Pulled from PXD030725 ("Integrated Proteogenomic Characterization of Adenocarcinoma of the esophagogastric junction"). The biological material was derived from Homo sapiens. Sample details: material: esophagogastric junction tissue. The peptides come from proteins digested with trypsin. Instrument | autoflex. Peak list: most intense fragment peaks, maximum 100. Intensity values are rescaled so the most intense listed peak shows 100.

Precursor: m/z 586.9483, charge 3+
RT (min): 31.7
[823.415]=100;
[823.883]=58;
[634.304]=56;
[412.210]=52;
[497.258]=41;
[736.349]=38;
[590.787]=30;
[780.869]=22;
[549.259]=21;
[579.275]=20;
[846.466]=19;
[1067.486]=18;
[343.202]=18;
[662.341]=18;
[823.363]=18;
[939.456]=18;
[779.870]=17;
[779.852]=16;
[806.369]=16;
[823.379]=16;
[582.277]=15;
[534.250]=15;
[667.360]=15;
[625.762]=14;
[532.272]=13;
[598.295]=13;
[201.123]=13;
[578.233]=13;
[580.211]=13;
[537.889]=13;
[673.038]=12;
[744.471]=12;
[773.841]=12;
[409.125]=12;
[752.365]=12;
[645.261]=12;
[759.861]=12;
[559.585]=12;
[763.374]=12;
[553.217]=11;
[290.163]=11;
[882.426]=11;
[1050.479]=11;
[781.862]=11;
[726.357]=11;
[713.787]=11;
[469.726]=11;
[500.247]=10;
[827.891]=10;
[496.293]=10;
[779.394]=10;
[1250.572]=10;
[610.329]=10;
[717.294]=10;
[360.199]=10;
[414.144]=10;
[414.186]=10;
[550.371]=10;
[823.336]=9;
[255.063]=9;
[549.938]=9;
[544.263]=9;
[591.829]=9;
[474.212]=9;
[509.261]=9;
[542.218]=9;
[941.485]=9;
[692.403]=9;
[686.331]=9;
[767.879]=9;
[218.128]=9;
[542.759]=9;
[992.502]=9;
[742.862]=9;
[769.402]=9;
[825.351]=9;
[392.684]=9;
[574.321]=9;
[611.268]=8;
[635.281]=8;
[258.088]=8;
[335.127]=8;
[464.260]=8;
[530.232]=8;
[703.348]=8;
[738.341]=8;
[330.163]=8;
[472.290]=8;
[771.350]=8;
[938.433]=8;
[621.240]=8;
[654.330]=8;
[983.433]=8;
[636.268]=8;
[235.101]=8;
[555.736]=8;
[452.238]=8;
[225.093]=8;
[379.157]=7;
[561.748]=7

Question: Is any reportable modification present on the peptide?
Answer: No, there is none to report.

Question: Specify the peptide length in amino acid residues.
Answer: Length: 16 residues.

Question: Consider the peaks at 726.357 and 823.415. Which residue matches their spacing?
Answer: The separation is 97.058, consistent with proline (P) at residue mass 97.053.

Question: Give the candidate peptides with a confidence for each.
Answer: LSSGFSLEDPQTHANR (high, 99%)

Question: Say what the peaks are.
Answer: 201.12 [b2], 330.16 [SLE internal], 360.20 [y3], 412.21 [y7++], 469.73 [y8++], 497.26 [y4], 534.25 [y9++], 549.26 [y15+++], 579.28 [b6], 582.28 [y10-NH3++], 590.79 [y10++], 634.30 [y11++], 726.36 [y6], 736.35 [y13++], 771.35 [y14-NH3++], 779.87 [y14++], 823.38 [y15++], 823.42 [y7], 938.43 [y8], 1067.49 [y9], 1250.57 [y11-NH3]